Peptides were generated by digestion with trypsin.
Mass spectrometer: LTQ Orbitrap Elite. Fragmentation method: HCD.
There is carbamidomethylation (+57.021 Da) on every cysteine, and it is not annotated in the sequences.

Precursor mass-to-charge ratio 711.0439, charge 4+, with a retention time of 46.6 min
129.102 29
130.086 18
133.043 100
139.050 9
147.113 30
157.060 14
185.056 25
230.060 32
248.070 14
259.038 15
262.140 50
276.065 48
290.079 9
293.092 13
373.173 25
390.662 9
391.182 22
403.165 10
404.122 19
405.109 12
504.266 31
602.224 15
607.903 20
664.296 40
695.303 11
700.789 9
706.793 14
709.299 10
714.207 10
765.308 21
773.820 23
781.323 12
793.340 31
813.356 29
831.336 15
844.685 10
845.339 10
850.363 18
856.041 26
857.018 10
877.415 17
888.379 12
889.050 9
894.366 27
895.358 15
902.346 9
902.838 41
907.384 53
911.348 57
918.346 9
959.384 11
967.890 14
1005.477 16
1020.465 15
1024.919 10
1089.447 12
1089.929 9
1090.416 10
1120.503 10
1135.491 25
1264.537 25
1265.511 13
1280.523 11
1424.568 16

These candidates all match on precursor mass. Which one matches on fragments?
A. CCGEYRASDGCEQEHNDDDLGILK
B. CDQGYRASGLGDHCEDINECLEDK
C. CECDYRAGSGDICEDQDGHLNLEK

B. Ion types: b and y; matched: 2 for A, 24 for B and 3 for C.

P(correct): 99%
Fragment assignments:
129.102  y1-H2O
130.086  y1-NH3
133.043  a1
147.113  y1
248.070  a2
262.140  y2
276.065  b2
290.079  int(CE)
373.173  y3-H2O
390.662  b6^2
391.182  y3
403.165  int(ECL)
404.122  b3
405.109  int(CED)
504.266  y4
607.903  b16^3
664.296  y5
700.789  b13-NH3^2
706.793  precursor-NH3^4
709.299  b13^2
781.323  y12^2
793.340  y6
813.356  y21^3
856.041  y22^3
902.346  b16-H2O^2
902.838  b16-NH3^2
907.384  y7
911.348  b16^2
959.384  b17-NH3^2
967.890  b17^2
1020.465  y8
1024.919  b18^2
1089.447  b19^2
1135.491  y9
1264.537  y10
1280.523  b12
1424.568  y11